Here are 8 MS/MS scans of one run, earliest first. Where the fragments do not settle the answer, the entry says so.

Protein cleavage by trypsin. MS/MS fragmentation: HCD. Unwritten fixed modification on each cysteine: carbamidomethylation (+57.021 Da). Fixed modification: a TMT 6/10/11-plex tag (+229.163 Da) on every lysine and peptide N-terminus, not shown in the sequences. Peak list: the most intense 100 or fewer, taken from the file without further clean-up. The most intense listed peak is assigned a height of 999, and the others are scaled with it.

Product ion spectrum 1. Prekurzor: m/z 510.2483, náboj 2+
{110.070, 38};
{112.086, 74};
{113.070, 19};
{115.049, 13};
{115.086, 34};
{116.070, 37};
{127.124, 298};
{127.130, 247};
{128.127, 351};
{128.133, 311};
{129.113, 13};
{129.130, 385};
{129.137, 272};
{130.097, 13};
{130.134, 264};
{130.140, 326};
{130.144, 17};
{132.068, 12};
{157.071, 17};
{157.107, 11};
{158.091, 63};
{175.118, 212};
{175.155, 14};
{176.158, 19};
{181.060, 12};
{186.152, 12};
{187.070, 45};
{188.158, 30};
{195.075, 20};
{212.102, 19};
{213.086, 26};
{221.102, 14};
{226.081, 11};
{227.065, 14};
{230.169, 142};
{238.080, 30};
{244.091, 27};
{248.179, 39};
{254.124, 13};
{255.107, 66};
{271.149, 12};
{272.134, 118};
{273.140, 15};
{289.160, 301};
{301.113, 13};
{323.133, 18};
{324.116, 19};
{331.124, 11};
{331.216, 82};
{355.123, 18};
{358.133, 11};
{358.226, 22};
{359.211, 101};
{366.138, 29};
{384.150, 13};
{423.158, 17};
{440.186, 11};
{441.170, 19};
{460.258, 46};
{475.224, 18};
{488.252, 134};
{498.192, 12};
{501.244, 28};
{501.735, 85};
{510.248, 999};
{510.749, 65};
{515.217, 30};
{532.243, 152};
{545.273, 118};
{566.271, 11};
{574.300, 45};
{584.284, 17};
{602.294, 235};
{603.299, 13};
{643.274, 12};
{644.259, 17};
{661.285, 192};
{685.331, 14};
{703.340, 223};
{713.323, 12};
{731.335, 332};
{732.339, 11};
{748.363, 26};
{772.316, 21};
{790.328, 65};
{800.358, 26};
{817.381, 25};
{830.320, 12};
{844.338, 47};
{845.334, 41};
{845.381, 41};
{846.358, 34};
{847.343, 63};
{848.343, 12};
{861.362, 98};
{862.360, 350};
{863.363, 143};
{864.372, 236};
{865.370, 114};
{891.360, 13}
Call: EEGGENR
Confidence in the match: very high, 99%
Mods: only the fixed ones; Calculated monoisotopic mass: 1018.4882 Da; Explained intensity: 77%; Measured neutral mass: 1018.482 Da; Residues whose order the peaks leave open: none
Matched peaks: 112.086 is imm. R-17, 115.049 is int(GG), 127.124 is reporter, 127.130 is reporter, 128.127 is reporter, 128.133 is reporter, 129.113 is imm. R, 129.130 is reporter, 129.137 is reporter, 130.134 is reporter, 130.140 is reporter, 130.144 is reporter, 157.107 is y1-18, 158.091 is y1-17, 175.118 is y1, 187.070 is int(EG), 226.081 is int(EN-18), 230.169 is tag ion, 244.091 is int(EN), 271.149 is y2-18, 272.134 is y2-17, 273.140 is y2-17 13C, 289.160 is y2, 301.113 is int(GEN), 331.216 is a1, 358.133 is int(GGEN), 359.211 is b1, 460.258 is a2, 475.224 is y4, 488.252 is b2, 501.244 is precursor-18^2+, 501.735 is precursor-17^2+, 510.248 is precursor^2+, 510.749 is precursor^2+ 13C, 515.217 is y5-17, 532.243 is y5, 545.273 is b3, 574.300 is a4, 584.284 is b4-18, 602.294 is b4, 603.299 is b4 13C, 643.274 is y6-18, 644.259 is y6-17, 661.285 is y6, 703.340 is a5, 713.323 is b5-18, 731.335 is b5, 732.339 is b5 13C, 817.381 is a6, 845.381 is b6

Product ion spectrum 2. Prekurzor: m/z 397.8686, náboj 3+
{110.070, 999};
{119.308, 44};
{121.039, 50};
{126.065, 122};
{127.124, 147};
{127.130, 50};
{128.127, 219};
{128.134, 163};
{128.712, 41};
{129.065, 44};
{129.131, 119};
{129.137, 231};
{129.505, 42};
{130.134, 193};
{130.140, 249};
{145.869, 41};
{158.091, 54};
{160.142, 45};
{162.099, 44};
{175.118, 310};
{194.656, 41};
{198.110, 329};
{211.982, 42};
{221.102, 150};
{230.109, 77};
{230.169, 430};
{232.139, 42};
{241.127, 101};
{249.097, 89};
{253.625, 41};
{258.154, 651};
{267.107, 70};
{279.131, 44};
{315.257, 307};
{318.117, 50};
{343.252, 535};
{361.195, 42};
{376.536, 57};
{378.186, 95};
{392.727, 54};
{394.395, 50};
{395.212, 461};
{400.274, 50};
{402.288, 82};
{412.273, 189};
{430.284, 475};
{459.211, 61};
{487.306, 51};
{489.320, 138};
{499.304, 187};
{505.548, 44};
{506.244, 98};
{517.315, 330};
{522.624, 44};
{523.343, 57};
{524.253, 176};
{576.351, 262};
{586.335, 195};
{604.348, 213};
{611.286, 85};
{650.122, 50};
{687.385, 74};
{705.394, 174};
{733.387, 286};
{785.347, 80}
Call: ISSSEHM(ox)R
Confidence in the match: very high, 98%
Mods: oxidation on M7; Calculated monoisotopic mass: 1190.5917 Da; Explained intensity: 84%; Measured neutral mass: 1190.584 Da; Residues whose order the peaks leave open: H6-M7
Matched peaks: 110.070 is imm. H, 127.124 is reporter, 127.130 is reporter, 128.127 is reporter, 128.134 is reporter, 129.131 is reporter, 129.137 is reporter, 130.134 is reporter, 130.140 is reporter, 158.091 is y1-17, 175.118 is y1, 198.110 is y3-64^2+, 230.109 is y3^2+, 230.169 is tag ion, 249.097 is int(EH-18), 258.154 is y2-64, 267.107 is int(EH), 315.257 is a1, 343.252 is b1, 376.536 is precursor-64^3+, 395.212 is y3-64, 402.288 is a2, 412.273 is b2-18, 430.284 is b2, 459.211 is y3, 489.320 is a3, 499.304 is b3-18, 517.315 is b3, 524.253 is y4-64, 576.351 is a4, 586.335 is b4-18, 604.348 is b4, 611.286 is y5-64, 705.394 is a5, 733.387 is b5, 785.347 is y7-64

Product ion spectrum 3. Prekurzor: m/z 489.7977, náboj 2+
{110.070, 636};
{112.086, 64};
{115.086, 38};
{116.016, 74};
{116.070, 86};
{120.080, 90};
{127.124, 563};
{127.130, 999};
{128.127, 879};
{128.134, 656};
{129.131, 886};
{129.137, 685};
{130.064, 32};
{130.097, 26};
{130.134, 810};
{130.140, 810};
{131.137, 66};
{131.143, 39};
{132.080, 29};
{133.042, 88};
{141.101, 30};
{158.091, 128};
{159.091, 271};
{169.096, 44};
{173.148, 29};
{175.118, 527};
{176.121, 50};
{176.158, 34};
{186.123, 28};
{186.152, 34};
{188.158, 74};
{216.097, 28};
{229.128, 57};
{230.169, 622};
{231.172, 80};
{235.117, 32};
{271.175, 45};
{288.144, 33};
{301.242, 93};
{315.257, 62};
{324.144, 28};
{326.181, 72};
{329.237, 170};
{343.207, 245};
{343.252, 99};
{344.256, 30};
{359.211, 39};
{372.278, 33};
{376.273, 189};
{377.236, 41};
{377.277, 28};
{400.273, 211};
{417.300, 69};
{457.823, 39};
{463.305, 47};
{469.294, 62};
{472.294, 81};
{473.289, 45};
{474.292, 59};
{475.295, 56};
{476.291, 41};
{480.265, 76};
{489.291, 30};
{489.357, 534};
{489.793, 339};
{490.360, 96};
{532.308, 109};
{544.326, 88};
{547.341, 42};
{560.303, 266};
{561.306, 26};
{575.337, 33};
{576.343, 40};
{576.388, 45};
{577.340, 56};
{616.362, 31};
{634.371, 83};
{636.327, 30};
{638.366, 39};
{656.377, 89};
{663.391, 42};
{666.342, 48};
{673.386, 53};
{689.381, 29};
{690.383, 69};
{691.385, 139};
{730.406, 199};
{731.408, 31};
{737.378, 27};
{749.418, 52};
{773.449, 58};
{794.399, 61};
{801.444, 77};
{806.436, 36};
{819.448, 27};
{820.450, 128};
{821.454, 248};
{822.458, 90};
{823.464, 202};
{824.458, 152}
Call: VAFSVAR
Confidence in the match: high, 95%
Mods: only the fixed ones; Calculated monoisotopic mass: 977.5861 Da; Explained intensity: 59%; Measured neutral mass: 977.581 Da; Residues whose order the peaks leave open: V5-A6
Matched peaks: 112.086 is imm. R-17, 120.080 is imm. F, 127.124 is reporter, 127.130 is reporter, 128.127 is reporter, 128.134 is reporter, 129.131 is reporter, 129.137 is reporter, 130.134 is reporter, 130.140 is reporter, 131.137 is reporter, 131.143 is reporter, 158.091 is y1-17, 175.118 is y1, 176.121 is y1 13C, 229.128 is y2-17, 230.169 is tag ion, 231.172 is tag ion 13C, 301.242 is a1, 329.237 is b1, 372.278 is a2, 400.273 is b2, 489.793 is precursor^2+, 547.341 is b3, 616.362 is b4-18, 634.371 is b4

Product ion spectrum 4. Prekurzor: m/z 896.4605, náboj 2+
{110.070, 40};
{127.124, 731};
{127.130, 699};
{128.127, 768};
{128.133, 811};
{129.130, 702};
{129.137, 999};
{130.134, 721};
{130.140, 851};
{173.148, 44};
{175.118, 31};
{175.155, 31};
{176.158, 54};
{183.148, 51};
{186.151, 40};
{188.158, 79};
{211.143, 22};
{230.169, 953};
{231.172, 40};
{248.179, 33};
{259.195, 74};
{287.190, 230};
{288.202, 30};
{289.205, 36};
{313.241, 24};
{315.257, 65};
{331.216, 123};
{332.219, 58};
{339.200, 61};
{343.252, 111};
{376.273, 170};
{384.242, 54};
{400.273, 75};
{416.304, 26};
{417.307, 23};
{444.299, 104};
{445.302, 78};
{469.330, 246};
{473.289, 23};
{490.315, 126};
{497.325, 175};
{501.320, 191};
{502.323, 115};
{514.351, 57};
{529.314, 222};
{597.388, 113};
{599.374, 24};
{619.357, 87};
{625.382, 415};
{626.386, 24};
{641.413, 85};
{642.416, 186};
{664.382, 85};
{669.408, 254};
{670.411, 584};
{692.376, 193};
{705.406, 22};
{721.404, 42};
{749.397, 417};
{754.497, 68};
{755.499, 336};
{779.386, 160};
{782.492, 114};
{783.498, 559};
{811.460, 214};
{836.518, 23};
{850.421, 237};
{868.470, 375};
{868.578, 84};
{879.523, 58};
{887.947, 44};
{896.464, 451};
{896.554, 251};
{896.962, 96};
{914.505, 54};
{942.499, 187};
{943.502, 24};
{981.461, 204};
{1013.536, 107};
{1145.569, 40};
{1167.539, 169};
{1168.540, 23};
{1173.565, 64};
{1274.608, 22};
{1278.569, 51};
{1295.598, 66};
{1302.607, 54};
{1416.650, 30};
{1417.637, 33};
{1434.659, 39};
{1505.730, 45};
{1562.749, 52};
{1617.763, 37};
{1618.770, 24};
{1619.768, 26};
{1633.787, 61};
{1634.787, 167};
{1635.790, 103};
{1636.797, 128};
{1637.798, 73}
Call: GPIQWMACENK
Confidence in the match: very high, 99%
Mods: only the fixed ones; Calculated monoisotopic mass: 1790.9213 Da; Explained intensity: 65%; Measured neutral mass: 1790.906 Da; Residues whose order the peaks leave open: none
Matched peaks: 127.124 is reporter, 127.130 is reporter, 128.127 is reporter, 128.133 is reporter, 129.130 is reporter, 129.137 is reporter, 130.134 is reporter, 130.140 is reporter, 230.169 is tag ion, 231.172 is tag ion 13C, 259.195 is a1, 287.190 is b1, 339.200 is int(PIQ), 376.273 is y1, 384.242 is b2, 469.330 is a3, 473.289 is y2-17, 490.315 is y2, 497.325 is b3, 597.388 is a4, 619.357 is y3, 625.382 is b4, 626.386 is b4 13C, 779.386 is y4, 811.460 is b5, 850.421 is y5, 887.947 is precursor-17^2+, 896.464 is precursor^2+, 896.962 is precursor^2+ 13C, 914.505 is a6, 942.499 is b6, 943.502 is b6 13C, 981.461 is y6, 1013.536 is b7, 1145.569 is a8, 1167.539 is y7, 1168.540 is y7 13C, 1173.565 is b8, 1274.608 is a9, 1278.569 is y8-17, 1295.598 is y8, 1302.607 is b9, 1416.650 is b10, 1505.730 is y10

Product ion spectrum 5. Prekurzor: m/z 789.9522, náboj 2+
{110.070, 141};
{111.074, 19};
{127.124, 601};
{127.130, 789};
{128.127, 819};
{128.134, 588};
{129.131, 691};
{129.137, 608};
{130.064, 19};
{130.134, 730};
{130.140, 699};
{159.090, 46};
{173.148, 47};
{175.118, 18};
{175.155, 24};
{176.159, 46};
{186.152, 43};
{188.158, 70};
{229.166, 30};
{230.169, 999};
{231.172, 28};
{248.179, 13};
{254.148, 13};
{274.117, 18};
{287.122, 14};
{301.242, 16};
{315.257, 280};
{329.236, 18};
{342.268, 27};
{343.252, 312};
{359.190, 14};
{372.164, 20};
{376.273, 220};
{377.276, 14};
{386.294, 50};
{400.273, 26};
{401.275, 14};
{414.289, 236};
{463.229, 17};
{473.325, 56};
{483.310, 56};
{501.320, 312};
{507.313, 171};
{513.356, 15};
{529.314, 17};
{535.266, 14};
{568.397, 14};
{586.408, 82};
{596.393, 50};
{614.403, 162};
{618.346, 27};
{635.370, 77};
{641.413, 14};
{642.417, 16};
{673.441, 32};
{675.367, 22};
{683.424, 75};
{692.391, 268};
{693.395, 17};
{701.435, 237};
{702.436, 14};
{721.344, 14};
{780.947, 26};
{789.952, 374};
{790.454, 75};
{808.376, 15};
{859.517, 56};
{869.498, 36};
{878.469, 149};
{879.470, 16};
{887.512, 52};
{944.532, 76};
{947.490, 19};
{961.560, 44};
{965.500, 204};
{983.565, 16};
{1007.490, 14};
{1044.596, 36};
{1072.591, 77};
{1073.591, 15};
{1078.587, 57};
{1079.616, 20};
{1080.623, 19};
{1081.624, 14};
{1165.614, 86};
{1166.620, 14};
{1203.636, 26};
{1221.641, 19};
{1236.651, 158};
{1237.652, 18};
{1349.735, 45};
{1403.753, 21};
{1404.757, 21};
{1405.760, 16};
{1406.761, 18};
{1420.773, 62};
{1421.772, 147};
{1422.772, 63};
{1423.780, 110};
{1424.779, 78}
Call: IASLSWGQMK
Confidence in the match: very high, 99%
Mods: only the fixed ones; Calculated monoisotopic mass: 1577.9005 Da; Explained intensity: 88%; Measured neutral mass: 1577.890 Da; Residues whose order the peaks leave open: none
Matched peaks: 127.124 is reporter, 127.130 is reporter, 128.127 is reporter, 128.134 is reporter, 129.131 is reporter, 129.137 is reporter, 130.134 is reporter, 130.140 is reporter, 159.090 is imm. W, 230.169 is tag ion, 231.172 is tag ion 13C, 274.117 is int(SW), 315.257 is a1, 343.252 is b1, 359.190 is int(ASLS), 372.164 is int(WGQ), 376.273 is y1, 377.276 is y1 13C, 386.294 is a2, 414.289 is b2, 473.325 is a3, 483.310 is b3-18, 501.320 is b3, 507.313 is y2, 586.408 is a4, 596.393 is b4-18, 614.403 is b4, 618.346 is y3-17, 635.370 is y3, 673.441 is a5, 675.367 is y4-17, 683.424 is b5-18, 692.391 is y4, 693.395 is y4 13C, 701.435 is b5, 702.436 is b5 13C, 780.947 is precursor-18^2+, 789.952 is precursor^2+, 790.454 is precursor^2+ 13C, 859.517 is a6, 869.498 is b6-18, 878.469 is y5, 879.470 is y5 13C, 887.512 is b6, 944.532 is b7, 947.490 is y6-18, 965.500 is y6, 1044.596 is a8, 1072.591 is b8, 1073.591 is b8 13C, 1078.587 is y7, 1165.614 is y8, 1166.620 is y8 13C, 1203.636 is b9, 1236.651 is y9, 1237.652 is y9 13C

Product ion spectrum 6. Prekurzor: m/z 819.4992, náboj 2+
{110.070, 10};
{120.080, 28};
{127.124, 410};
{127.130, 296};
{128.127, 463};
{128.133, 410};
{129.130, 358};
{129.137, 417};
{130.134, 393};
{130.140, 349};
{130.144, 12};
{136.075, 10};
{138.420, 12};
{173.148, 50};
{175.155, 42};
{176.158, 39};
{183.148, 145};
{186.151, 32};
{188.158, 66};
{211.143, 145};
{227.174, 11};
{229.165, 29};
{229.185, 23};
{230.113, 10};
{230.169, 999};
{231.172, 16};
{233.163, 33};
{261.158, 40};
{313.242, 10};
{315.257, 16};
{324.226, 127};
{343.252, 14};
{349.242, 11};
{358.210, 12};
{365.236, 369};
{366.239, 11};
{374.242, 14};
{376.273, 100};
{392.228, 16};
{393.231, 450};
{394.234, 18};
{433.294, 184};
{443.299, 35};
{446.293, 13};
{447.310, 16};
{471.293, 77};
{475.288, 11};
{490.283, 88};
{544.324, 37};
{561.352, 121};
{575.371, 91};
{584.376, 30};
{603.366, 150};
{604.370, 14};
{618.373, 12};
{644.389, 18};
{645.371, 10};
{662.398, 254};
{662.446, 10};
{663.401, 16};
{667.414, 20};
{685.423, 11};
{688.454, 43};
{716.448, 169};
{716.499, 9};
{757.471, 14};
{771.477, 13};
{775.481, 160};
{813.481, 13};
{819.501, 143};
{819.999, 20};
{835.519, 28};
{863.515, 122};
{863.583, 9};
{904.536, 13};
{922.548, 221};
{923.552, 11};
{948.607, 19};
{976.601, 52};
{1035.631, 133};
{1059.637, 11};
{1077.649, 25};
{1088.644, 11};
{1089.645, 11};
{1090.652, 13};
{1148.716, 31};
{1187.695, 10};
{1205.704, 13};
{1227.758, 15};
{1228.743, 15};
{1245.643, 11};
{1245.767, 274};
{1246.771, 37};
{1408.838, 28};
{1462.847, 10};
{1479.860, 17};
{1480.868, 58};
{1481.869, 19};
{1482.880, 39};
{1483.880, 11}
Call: YPILFLTQGK
Confidence in the match: very high, 99%
Mods: only the fixed ones; Calculated monoisotopic mass: 1636.9958 Da; Explained intensity: 92%; Measured neutral mass: 1636.984 Da; Residues whose order the peaks leave open: none
Matched peaks: 120.080 is imm. F, 127.124 is reporter, 127.130 is reporter, 128.127 is reporter, 128.133 is reporter, 129.130 is reporter, 129.137 is reporter, 130.134 is reporter, 130.140 is reporter, 130.144 is reporter, 136.075 is imm. Y, 183.148 is int(PI-28), 211.143 is int(PI), 227.174 is int(IL), 230.113 is int(TQ), 230.169 is tag ion, 231.172 is tag ion 13C, 233.163 is int(LF-28), 261.158 is int(LF), 324.226 is int(PIL), 365.236 is a1, 366.239 is a1 13C, 374.242 is int(ILF), 376.273 is y1, 393.231 is b1, 394.234 is b1 13C, 433.294 is y2, 471.293 is int(PILF), 475.288 is int(LFLT), 490.283 is b2, 544.324 is y3-17, 561.352 is y3, 575.371 is a3, 584.376 is int(PILFL), 603.366 is b3, 604.370 is b3 13C, 644.389 is y4-18, 645.371 is y4-17, 662.398 is y4, 663.401 is y4 13C, 685.423 is int(PILFLT), 688.454 is a4, 716.448 is b4, 757.471 is y5-18, 775.481 is y5, 819.501 is precursor^2+, 819.999 is precursor^2+ 13C, 835.519 is a5, 863.515 is b5, 904.536 is y6-18, 922.548 is y6, 923.552 is y6 13C, 948.607 is a6, 976.601 is b6, 1035.631 is y7, 1059.637 is b7-18, 1077.649 is b7, 1148.716 is y8, 1187.695 is b8-18, 1205.704 is b8, 1227.758 is y9-18, 1228.743 is y9-17, 1245.767 is y9, 1246.771 is y9 13C

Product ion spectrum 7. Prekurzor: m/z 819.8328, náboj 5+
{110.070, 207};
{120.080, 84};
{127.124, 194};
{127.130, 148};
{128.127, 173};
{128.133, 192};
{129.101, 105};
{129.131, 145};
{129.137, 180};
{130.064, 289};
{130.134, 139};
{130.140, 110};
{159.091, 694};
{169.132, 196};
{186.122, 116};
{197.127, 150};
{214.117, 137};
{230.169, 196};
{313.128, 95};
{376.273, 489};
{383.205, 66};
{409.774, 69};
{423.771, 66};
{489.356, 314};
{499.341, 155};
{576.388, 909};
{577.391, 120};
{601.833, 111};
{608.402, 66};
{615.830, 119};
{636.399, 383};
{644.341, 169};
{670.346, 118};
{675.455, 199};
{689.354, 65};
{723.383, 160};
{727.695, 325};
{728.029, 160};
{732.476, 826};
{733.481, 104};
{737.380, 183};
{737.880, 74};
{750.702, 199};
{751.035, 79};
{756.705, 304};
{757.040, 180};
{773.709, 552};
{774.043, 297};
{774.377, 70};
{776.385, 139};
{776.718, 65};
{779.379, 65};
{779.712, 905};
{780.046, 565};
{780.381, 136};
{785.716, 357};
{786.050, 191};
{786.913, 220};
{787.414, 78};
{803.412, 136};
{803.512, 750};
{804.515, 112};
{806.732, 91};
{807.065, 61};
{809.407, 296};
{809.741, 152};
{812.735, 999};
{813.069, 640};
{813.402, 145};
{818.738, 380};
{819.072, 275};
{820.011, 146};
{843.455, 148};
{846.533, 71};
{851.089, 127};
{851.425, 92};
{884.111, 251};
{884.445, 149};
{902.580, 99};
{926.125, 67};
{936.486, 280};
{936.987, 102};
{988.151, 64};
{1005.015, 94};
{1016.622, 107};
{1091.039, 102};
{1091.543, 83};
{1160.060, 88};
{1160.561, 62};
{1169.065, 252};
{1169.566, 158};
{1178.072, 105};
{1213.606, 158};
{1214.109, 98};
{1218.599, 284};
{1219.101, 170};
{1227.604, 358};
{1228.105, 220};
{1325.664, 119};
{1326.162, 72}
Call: LGVHPLSCHGWVLGEHGDSSVPVWSGVNVAGVSLK
Confidence in the match: very high, 99%
Mods: only the fixed ones; Calculated monoisotopic mass: 4094.1566 Da; Explained intensity: 63%; Measured neutral mass: 4094.128 Da; Residues whose order the peaks leave open: L1-V3, P5-L6, S7-H9, G14-E15, W24-V27
Matched peaks: 110.070 is imm. H, 127.124 is reporter, 127.130 is reporter, 128.127 is reporter, 128.133 is reporter, 129.131 is reporter, 129.137 is reporter, 130.134 is reporter, 130.140 is reporter, 159.091 is imm. W, 169.132 is int(VP-28), 186.122 is int(VN-28), 197.127 is int(VP), 214.117 is int(VN), 230.169 is tag ion, 376.273 is y1, 383.205 is int(PVW), 423.771 is b6^2+, 489.356 is y2, 499.341 is b3, 576.388 is y3, 577.391 is y3 13C, 608.402 is a4, 615.830 is b9^2+, 636.399 is b4, 644.341 is b10^2+, 670.346 is b16^3+, 675.455 is y4, 689.354 is b17^3+, 727.695 is b18^3+, 728.029 is b18^3+ 13C, 732.476 is y5, 733.481 is y5 13C, 737.380 is b11^2+, 737.880 is b11^2+ 13C, 756.705 is b19^3+, 757.040 is b19^3+ 13C, 785.716 is b20^3+, 786.050 is b20^3+ 13C, 786.913 is b12^2+, 787.414 is b12^2+ 13C, 803.512 is y6, 804.515 is y6 13C, 843.455 is b13^2+, 846.533 is b6, 851.089 is b22^3+, 851.425 is b22^3+ 13C, 884.111 is b23^3+, 884.445 is b23^3+ 13C, 902.580 is y7, 936.486 is b15^2+, 936.987 is b15^2+ 13C, 1005.015 is b16^2+, 1016.622 is y8, 1091.039 is b18^2+, 1091.543 is b18^2+ 13C, 1169.065 is b20-18^2+, 1169.566 is b20-18^2+ 13C, 1178.072 is b20^2+, 1218.599 is b21-18^2+, 1219.101 is b21-18^2+ 13C, 1227.604 is b21^2+, 1228.105 is b21^2+ 13C, 1325.664 is b23^2+, 1326.162 is b23^2+ 13C

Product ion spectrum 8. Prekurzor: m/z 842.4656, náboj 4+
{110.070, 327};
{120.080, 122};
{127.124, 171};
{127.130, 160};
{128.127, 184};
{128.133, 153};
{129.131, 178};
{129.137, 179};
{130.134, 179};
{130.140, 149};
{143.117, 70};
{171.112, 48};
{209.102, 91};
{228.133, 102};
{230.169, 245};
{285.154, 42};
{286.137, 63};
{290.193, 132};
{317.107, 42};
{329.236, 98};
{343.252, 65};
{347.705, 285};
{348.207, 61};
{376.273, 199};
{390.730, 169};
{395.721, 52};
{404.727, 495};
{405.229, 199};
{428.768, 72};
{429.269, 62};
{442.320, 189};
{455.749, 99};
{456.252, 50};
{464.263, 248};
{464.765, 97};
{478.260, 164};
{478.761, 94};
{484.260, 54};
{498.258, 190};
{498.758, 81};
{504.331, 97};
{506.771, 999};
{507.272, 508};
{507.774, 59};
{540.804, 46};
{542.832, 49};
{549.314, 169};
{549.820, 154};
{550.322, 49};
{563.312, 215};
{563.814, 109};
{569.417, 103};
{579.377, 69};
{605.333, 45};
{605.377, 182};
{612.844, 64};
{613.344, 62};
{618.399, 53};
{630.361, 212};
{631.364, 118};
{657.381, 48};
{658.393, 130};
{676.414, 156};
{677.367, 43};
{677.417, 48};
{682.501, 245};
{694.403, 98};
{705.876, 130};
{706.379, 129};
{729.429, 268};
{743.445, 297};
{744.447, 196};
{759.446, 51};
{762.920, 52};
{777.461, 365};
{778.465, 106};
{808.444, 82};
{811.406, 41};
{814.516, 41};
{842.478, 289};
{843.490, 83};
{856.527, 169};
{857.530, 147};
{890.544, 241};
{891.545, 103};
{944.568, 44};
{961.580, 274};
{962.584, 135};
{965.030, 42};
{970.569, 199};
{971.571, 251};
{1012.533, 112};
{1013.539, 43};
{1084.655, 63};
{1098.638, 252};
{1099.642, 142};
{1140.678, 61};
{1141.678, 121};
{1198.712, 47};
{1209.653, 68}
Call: ILLLPYAGNELNMIIM(ox)LPDEHIELK
Confidence in the match: low, 50%
Next best: ILLLPYAGNELNM(ox)IIMLPDEHIELK (low, 40%)
Measured neutral mass: 3365.833 Da
Matched peaks, taking the likeliest candidate: 110.070 is imm. H, 127.124 is reporter, 127.130 is reporter, 128.127 is reporter, 128.133 is reporter, 129.131 is reporter, 129.137 is reporter, 130.134 is reporter, 130.140 is reporter, 230.169 is tag ion, 343.252 is b1, 376.273 is y1, 569.417 is b3, 605.333 is y8^2+, 618.399 is y3, 682.501 is b4, 1209.653 is y8